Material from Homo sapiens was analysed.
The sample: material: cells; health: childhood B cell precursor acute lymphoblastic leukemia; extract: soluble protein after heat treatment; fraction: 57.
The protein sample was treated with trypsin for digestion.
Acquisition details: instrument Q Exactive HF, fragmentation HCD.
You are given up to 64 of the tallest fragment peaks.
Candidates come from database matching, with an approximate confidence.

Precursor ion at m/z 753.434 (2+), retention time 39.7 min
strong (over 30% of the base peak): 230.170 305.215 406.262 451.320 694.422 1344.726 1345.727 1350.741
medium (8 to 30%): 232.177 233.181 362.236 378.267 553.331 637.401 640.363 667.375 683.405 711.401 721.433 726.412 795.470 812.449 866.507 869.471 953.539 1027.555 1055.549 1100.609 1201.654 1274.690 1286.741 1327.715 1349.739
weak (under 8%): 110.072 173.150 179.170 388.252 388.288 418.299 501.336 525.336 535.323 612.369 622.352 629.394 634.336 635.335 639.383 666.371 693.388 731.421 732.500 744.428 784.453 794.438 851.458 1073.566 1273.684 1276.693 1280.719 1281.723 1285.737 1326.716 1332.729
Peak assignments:
451.320  y1 +K[+304.2071]
637.401  y2 +W
694.422  y3 +G
795.470  y4 +T
866.507  y5 +A
953.539  y6 +S
1100.609  y7 +F
406.262  b1 +[+304.2071]-T
553.331  b2 +F
640.363  b3 +S
711.401  b4 +A
812.449  b5 +T
869.471  b6 +G
1055.549  b7 +W
535.323  b2-H2O
622.352  b3-H2O
693.388  b4-H2O
794.438  b5-H2O
851.458  b6-H2O
378.267  a1
525.336  a2
612.369  a3
683.405  a4
784.453  a5
1027.555  a7
744.428  prec-H2O++
305.215  cleaved tag
Proposed peptides:
#1 [+304.2071]-TFSATGWK[+304.2071], 0.99
Molecular formula: C58[13C]14H110N12[15N]4O18; Monoisotopic mass: 1504.8535 Da; Cleavages seen: 7 of 7; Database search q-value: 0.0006; Source protein: Kynurenine--oxoglutarate transaminase 1 (KYAT1, Q16773); Precursor neutral mass: 1504.853 Da